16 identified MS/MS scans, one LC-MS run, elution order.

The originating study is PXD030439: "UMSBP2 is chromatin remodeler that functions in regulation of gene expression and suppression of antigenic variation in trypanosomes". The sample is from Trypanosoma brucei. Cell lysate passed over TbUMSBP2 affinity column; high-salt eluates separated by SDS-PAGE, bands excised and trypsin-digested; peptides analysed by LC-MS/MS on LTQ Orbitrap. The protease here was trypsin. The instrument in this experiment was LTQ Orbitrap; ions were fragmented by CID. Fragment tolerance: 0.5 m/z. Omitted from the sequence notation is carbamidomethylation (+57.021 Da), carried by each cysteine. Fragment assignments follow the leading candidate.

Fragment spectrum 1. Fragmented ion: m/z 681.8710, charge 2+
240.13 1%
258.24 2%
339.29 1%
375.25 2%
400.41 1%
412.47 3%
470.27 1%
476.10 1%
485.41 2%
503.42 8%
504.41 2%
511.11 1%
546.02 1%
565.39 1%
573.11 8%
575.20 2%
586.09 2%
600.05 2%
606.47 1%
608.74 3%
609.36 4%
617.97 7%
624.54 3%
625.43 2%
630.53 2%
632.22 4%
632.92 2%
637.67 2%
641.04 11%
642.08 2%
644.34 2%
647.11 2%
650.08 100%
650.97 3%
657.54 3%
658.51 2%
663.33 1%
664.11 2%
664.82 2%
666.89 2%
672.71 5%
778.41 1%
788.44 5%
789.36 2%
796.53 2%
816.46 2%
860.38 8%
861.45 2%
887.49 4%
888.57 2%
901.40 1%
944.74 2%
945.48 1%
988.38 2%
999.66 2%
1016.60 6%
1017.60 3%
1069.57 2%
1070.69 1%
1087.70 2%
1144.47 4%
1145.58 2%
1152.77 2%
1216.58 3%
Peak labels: 503.42 = y4+ | 788.44 = y7+ | 887.49 = y8+ | 1016.60 = y9+ | 573.11 = y10++ | 860.38 = b8+ | 988.38 = b9+ | 1216.58 = b11+ | 485.41 = y4-H2O+ | 504.41 = y4+ isotope | 789.36 = y7+ isotope | 861.45 = b8+ isotope | 888.57 = y8+ isotope | 1017.60 = y9+ isotope
Putative peptide: AM[Oxidation]KEVLGDKVEK (very strong)
Protein's organism: Trypanosoma brucei

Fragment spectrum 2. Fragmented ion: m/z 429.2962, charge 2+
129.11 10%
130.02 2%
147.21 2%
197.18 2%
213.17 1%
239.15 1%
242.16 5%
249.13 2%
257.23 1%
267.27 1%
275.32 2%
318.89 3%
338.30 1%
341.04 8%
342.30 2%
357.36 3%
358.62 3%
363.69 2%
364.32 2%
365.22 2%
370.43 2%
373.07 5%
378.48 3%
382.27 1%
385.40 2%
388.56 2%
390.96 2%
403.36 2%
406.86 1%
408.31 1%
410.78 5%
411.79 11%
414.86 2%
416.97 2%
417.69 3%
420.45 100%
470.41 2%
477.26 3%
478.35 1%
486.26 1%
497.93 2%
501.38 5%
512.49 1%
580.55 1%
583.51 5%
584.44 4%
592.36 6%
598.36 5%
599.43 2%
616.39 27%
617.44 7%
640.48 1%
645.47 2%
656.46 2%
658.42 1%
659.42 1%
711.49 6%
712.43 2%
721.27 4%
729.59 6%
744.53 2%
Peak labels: 501.38 = y4+ | 616.39 = y5+ | 744.53 = y6+ | 242.16 = b2+ | 357.36 = b3+ | 470.41 = b4+ | 583.51 = b5+ | 711.49 = b6+ | 129.11 = y1-H2O+ | 598.36 = y5-H2O+ | 420.45 = precursor-H2O++ | 617.44 = y5+ isotope | 712.43 = b6+ isotope
Putative peptide: LKDLIKK (very strong)
Protein's organism: Trypanosoma brucei

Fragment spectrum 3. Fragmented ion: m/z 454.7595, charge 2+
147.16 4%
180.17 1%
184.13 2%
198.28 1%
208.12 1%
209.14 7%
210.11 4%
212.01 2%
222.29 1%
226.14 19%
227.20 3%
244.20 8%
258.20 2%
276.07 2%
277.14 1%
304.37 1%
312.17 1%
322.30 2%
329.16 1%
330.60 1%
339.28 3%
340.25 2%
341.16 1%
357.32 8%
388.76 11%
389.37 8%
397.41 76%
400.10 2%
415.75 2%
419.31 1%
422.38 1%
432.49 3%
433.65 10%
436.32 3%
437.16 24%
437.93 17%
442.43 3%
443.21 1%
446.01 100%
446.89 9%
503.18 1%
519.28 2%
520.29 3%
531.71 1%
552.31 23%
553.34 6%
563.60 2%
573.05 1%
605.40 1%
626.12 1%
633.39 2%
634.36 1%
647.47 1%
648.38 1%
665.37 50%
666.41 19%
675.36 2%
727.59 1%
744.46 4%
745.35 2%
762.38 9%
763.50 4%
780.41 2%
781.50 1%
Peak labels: 147.16 = y1+ | 276.07 = y2+ | 389.37 = y3+ | 552.31 = y4+ | 665.37 = y5+ | 397.41 = y6++ | 244.20 = b2+ | 357.32 = b3+ | 520.29 = b4+ | 633.39 = b5+ | 762.38 = b6+ | 258.20 = y2-H2O+ | 226.14 = b2-H2O+ | 339.28 = b3-H2O+ | 744.46 = b6-H2O+ | 446.01 = precursor-H2O++ | 553.34 = y4+ isotope | 634.36 = b5+ isotope | 666.41 = y5+ isotope | 763.50 = b6+ isotope
Putative peptide: DKLYLEK (very strong)

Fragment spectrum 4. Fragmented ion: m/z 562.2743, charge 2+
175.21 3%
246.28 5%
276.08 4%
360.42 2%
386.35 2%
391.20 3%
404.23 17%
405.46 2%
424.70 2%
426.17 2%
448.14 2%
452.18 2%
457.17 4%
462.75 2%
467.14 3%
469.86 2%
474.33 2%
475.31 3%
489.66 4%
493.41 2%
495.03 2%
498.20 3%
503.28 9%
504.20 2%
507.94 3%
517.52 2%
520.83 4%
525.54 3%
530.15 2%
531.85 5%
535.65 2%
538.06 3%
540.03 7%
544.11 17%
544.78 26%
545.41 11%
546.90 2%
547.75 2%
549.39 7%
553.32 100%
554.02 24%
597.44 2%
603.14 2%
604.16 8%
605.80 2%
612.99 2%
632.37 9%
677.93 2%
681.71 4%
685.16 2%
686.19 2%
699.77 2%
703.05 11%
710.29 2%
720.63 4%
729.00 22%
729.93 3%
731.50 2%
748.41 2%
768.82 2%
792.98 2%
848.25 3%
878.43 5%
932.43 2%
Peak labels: 175.21 = y1+ | 404.23 = y3+ | 503.28 = y4+ | 632.37 = y5+ | 603.14 = b5-H2O+ | 604.16 = b5-NH3+ | 932.43 = b8-NH3+ | 553.32 = precursor-H2O++ | 504.20 = y4+ isotope
Putative peptide: QFTDEVQTR (very strong)
Protein's organism: Trypanosoma brucei

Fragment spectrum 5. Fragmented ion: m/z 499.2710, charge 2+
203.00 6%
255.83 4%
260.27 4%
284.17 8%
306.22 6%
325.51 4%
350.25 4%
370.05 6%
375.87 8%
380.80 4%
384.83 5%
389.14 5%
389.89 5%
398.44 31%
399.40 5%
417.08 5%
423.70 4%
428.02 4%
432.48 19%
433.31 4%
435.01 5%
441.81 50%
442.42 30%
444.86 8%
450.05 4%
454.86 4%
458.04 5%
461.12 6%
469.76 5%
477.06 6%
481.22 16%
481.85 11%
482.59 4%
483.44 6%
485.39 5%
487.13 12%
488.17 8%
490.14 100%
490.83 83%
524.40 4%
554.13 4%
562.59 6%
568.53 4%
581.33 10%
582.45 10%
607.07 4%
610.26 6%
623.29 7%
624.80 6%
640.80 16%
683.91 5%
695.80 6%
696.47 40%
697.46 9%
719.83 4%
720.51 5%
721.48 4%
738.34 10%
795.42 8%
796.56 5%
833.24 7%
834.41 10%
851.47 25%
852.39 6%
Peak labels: 260.27 = y2+ | 581.33 = y5+ | 696.47 = y6+ | 795.42 = y7+ | 398.44 = y7++ | 441.81 = y8++ | 203.00 = b2+ | 417.08 = b4+ | 554.13 = b5+ | 738.34 = b7+ | 851.47 = b8+ | 284.17 = b3-H2O+ | 834.41 = b8-NH3+ | 490.14 = precursor-H2O++ | 697.46 = y6+ isotope | 796.56 = y7+ isotope | 852.39 = b8+ isotope
Putative peptide: DSVDHALLK (very strong)
Protein's organism: Trypanosoma brucei

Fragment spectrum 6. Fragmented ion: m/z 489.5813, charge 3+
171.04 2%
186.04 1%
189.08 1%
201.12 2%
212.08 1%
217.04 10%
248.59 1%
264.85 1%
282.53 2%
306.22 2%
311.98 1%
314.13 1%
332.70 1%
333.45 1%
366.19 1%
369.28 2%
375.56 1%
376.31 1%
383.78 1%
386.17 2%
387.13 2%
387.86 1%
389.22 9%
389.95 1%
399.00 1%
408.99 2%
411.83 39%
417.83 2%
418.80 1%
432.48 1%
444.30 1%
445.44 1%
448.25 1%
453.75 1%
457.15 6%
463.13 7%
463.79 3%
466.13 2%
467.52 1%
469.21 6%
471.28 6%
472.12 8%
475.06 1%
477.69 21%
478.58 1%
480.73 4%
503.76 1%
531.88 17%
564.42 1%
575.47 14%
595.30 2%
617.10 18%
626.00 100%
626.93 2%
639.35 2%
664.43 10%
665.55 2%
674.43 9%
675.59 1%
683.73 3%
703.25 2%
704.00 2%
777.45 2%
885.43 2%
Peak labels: 531.88 = y10++ | 575.47 = y11++ | 626.00 = y12++ | 683.73 = y13++ | 217.04 = b2+ | 480.73 = b10++ | 617.10 = y12-H2O++ | 411.83 = y12-H2O+++ | 674.43 = y13-H2O++ | 472.12 = b10-H2O++ or b10-NH3++
Putative peptide: TDTSGVNVEGGFRK (very strong)

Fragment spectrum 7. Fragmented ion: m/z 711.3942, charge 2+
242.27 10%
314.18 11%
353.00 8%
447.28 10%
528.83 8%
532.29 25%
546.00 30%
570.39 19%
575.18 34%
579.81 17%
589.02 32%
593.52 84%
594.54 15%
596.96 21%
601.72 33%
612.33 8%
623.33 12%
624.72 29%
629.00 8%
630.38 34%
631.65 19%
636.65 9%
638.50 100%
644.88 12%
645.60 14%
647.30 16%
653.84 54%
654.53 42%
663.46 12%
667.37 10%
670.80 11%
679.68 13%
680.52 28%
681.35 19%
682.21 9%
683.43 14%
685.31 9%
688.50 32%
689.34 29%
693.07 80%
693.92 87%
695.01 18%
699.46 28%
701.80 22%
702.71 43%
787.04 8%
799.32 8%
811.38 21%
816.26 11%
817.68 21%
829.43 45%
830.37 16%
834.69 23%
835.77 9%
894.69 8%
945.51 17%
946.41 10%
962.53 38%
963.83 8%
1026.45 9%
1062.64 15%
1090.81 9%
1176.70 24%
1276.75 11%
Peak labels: 593.52 = y5+ | 834.69 = y7+ | 962.53 = y8+ | 1090.81 = y9+ | 546.00 = y9++ | 653.84 = y11++ | 829.43 = b7+ | 1176.70 = b10+ | 589.02 = b10++ | 638.50 = b11++ | 314.18 = b3-H2O+ | 570.39 = b5-H2O+ | 699.46 = b6-NH3+ | 811.38 = b7-H2O+ | 702.71 = precursor-H2O++ | 594.54 = y5+ isotope | 830.37 = b7+ isotope | 835.77 = y7+ isotope
Putative peptide: DSEKQQLPHLVK (very strong)
Protein's organism: Trypanosoma brucei

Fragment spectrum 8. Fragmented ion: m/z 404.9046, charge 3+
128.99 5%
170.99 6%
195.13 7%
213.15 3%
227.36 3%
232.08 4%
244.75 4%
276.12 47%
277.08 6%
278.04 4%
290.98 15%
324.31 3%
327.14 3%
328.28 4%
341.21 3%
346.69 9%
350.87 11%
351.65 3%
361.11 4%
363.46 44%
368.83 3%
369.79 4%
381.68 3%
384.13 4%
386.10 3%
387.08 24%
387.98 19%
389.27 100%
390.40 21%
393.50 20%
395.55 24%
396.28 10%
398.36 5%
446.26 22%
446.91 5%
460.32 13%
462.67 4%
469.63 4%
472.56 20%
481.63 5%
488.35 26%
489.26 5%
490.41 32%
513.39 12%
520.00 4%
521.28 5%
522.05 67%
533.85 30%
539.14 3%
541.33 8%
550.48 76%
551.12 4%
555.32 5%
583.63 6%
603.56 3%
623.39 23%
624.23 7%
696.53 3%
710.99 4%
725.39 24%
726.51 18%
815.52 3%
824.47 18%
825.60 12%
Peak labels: 276.12 = y2+ | 389.27 = y3+ | 488.35 = y4+ | 350.87 = y6++ | 815.52 = y7+ | 472.56 = y8++ | 522.05 = y9++ | 550.48 = y10++ | 398.36 = b4+ | 513.39 = b5+ | 725.39 = b7+ | 363.46 = b7++ | 824.47 = b8+ | 520.00 = b10++ | 460.32 = b9-H2O++ | 390.40 = y3+ isotope | 489.26 = y4+ isotope | 825.60 = b8+ isotope
Putative peptide: LGVKDPDVITR (very strong)
Protein's organism: Trypanosoma brucei

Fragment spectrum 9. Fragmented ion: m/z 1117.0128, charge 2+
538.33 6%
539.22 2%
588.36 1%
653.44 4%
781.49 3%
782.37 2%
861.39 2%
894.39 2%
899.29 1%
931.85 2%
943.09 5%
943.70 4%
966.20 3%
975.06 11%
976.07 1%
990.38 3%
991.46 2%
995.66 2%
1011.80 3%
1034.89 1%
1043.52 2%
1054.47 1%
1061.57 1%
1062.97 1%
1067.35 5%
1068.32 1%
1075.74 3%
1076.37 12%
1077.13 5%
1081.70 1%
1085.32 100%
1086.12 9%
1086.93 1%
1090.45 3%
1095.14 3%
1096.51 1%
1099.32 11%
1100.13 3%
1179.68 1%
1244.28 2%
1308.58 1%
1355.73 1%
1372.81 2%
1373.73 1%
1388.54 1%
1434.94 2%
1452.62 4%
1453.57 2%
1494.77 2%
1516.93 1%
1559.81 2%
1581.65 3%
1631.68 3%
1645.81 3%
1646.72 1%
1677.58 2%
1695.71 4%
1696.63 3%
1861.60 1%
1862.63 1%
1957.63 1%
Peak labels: 538.33 = y4+ | 653.44 = y5+ | 781.49 = y6+ | 1645.81 = y14+ | 975.06 = y17++ | 990.38 = b9+ | 1452.62 = b13+ | 1695.71 = b15+ | 966.20 = y17-H2O++ | 539.22 = y4+ isotope | 782.37 = y6+ isotope | 991.46 = b9+ isotope | 1453.57 = b13+ isotope | 1646.72 = y14+ isotope | 1696.63 = b15+ isotope
Putative peptide: FHSSESGEEM[Oxidation]TTLKDYVTR (very strong)
Protein's organism: Trypanosoma brucei

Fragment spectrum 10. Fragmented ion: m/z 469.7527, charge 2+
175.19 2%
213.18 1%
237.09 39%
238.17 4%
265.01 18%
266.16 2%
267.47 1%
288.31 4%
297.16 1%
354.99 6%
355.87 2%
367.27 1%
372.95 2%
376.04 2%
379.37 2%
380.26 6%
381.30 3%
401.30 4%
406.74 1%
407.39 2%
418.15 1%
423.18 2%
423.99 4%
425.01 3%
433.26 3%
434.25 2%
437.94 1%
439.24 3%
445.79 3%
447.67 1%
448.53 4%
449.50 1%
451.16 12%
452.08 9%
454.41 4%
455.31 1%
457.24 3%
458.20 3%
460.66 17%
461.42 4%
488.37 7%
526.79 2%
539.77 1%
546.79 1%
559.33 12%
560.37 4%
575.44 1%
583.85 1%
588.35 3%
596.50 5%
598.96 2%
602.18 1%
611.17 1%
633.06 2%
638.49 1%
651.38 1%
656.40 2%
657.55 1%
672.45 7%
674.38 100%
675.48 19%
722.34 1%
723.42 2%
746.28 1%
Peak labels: 175.19 = y1+ | 288.31 = y2+ | 401.30 = y3+ | 488.37 = y4+ | 559.33 = y5+ | 674.38 = y6+ | 265.01 = b2+ | 380.26 = b3+ | 451.16 = b4+ | 433.26 = b4-H2O+ | 237.09 = a2+ | 460.66 = precursor-H2O++ | 560.37 = y5+ isotope | 675.48 = y6+ isotope
Putative peptide: TYDASLLR (very strong)
Protein's organism: Trypanosoma brucei

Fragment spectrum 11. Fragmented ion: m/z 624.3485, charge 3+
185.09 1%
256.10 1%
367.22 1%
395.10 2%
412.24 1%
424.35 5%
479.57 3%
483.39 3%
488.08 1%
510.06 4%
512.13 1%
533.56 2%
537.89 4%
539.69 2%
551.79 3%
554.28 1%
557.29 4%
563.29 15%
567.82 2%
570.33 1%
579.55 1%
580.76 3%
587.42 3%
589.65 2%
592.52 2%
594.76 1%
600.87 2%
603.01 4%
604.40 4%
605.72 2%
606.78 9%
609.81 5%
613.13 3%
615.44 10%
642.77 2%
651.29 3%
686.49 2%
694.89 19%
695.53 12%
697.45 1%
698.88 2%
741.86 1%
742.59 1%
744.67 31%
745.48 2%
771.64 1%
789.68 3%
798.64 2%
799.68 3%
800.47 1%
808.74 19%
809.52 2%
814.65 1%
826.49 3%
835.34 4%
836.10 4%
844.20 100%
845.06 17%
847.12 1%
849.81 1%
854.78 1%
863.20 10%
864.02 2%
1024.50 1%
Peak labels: 604.40 = y5+ | 424.35 = y7++ | 537.89 = y9++ | 651.29 = y11++ | 694.89 = y12++ | 744.67 = y13++ | 808.74 = y14++ | 844.20 = y15++ | 563.29 = y15+++ | 483.39 = b5+ | 863.20 = b16++
Putative peptide: AIAQVSQVVQKDQSLEK (very strong)
Protein's organism: Trypanosoma brucei

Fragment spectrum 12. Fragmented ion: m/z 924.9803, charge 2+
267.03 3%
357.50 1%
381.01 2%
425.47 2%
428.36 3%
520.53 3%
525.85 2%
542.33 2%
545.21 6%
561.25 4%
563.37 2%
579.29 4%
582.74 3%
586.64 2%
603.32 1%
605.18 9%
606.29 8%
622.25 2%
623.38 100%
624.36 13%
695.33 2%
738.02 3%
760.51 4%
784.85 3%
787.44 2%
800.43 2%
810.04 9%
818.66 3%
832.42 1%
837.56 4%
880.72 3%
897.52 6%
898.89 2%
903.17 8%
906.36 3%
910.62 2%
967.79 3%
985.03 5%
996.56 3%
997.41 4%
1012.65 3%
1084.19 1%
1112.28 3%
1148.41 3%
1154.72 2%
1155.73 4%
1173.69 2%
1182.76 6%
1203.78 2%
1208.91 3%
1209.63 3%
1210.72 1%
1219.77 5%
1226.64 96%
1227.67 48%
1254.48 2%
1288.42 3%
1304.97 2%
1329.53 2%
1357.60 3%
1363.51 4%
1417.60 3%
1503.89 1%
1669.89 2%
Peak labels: 623.38 = y5+ | 837.56 = y7+ | 760.51 = y13++ | 810.04 = y14++ | 1012.65 = b9+ | 1226.64 = b11+ | 1209.63 = b11-NH3+ | 605.18 = y5-H2O+ or b11-H2O++ | 624.36 = y5+ isotope | 1210.72 = b11-NH3+ isotope | 1227.67 = b11+ isotope
Putative peptide: TEVIIENGRVDPTYSR (very strong)

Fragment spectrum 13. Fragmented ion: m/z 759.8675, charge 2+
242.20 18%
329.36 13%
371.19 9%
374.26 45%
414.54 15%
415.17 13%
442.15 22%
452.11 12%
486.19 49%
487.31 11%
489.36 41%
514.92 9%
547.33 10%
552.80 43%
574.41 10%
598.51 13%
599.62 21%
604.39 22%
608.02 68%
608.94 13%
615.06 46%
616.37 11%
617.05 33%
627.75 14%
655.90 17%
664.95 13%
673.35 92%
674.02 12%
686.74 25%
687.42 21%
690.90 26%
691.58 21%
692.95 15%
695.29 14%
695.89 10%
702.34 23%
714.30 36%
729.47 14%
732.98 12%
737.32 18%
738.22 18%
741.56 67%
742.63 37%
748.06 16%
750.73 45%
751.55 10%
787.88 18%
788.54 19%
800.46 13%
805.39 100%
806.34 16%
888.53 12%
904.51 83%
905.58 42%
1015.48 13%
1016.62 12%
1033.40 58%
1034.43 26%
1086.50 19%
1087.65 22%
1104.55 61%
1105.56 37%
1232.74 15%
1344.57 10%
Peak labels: 374.26 = y3+ | 489.36 = y4+ | 604.39 = y5+ | 691.58 = y6+ | 805.39 = y7+ | 904.51 = y8+ | 1033.40 = y9+ | 1104.55 = y10+ | 552.80 = y10++ | 1232.74 = y11+ | 617.05 = y11++ | 415.17 = b3+ | 486.19 = b4+ | 615.06 = b5+ | 714.30 = b6+ | 1344.57 = b12+ | 1015.48 = y9-H2O+ | 1086.50 = y10-H2O+ | 750.73 = precursor-H2O++ | 487.31 = b4+ isotope | 806.34 = y7+ isotope | 905.58 = y8+ isotope | 1034.43 = y9+ isotope | 1105.56 = y10+ isotope
Putative peptide: [Acetyl]-MLQAEVNSDDKAR (very strong)
Protein's organism: Trypanosoma brucei

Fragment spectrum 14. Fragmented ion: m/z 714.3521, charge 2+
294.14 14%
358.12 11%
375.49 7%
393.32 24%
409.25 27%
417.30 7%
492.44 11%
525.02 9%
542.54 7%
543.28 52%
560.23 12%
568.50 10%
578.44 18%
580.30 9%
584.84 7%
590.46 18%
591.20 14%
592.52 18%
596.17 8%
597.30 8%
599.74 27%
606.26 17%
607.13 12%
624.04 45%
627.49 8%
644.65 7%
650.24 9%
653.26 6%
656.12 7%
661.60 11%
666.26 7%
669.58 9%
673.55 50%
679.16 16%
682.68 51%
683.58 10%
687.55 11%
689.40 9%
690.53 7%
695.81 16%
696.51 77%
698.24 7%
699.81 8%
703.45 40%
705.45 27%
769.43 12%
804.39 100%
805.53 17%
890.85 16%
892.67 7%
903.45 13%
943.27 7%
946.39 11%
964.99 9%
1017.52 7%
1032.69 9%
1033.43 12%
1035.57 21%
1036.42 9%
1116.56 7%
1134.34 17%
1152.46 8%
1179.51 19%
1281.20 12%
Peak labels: 294.14 = y2+ | 393.32 = y3+ | 492.44 = y4+ | 703.45 = y6+ | 804.39 = y7+ | 903.45 = y8+ | 1032.69 = y9+ | 1179.51 = y10+ | 590.46 = y10++ | 525.02 = b4+ | 624.04 = b5+ | 1035.57 = b9+ | 1134.34 = b10+ | 1017.52 = b9-H2O+ | 1116.56 = b10-H2O+ | 596.17 = a5+ | 606.26 = y5+ or b5-H2O+ | 705.45 = precursor-H2O++ | 805.53 = y7+ isotope | 1036.42 = b9+ isotope
Putative peptide: M[Oxidation]TM[Oxidation]EVTPNVVFK (very strong)
Protein's organism: Trypanosoma brucei

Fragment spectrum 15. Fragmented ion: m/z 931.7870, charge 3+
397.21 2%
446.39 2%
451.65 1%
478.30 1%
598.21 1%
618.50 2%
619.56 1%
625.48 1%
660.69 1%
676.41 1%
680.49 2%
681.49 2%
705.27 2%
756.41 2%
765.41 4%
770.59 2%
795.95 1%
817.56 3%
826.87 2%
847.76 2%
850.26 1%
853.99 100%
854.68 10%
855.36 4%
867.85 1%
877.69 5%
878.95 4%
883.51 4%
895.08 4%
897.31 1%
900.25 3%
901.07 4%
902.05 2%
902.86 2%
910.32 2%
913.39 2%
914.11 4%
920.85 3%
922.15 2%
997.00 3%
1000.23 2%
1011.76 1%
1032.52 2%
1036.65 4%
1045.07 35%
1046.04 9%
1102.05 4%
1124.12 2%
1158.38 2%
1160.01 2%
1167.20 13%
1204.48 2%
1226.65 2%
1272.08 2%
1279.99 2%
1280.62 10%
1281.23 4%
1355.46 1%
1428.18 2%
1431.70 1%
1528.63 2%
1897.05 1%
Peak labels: 1045.07 = y19++ | 1102.05 = y20++ | 1167.20 = y21++ | 1280.62 = y23++ | 853.99 = y23+++ | 877.69 = y24+++ | 705.27 = b6+
Putative peptide: YAPEMLPTATQTQKSDEQNVDLTGR (strong)
Protein's organism: Trypanosoma brucei

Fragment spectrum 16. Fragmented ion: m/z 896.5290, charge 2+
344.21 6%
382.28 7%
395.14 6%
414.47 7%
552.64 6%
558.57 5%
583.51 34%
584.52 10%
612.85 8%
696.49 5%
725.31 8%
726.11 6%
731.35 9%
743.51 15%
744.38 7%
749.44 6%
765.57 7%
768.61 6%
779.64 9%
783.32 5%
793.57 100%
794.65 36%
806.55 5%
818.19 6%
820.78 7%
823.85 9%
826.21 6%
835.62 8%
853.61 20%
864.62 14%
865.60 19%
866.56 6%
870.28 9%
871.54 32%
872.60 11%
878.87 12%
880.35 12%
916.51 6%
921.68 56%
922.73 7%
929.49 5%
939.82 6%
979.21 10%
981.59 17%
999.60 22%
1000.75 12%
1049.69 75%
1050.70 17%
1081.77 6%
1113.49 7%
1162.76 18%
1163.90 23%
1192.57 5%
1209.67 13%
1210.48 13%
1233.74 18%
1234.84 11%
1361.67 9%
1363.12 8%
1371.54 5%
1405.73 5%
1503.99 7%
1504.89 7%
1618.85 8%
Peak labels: 583.51 = y5+ | 696.49 = y6+ | 793.57 = y7+ | 864.62 = y8+ | 921.68 = y9+ | 1049.69 = y10+ | 1162.76 = y11+ | 1233.74 = y12+ | 768.61 = y15++ | 344.21 = b4+ | 743.51 = b8+ | 871.54 = b9+ | 999.60 = b11+ | 1209.67 = b13+ | 1405.73 = b15+ | 1504.89 = b16+ | 853.61 = b9-H2O+ | 981.59 = b11-H2O+ | 725.31 = y14++ or b8-H2O+ | 584.52 = y5+ isotope | 744.38 = b8+ isotope | 794.65 = y7+ isotope | 872.60 = b9+ isotope | 922.73 = y9+ isotope | 1000.75 = b11+ isotope | 1050.70 = y10+ isotope | 1234.84 = y12+ isotope
Putative peptide: KGASSQALQGAPLPVVIR (very strong)
Protein's organism: Trypanosoma brucei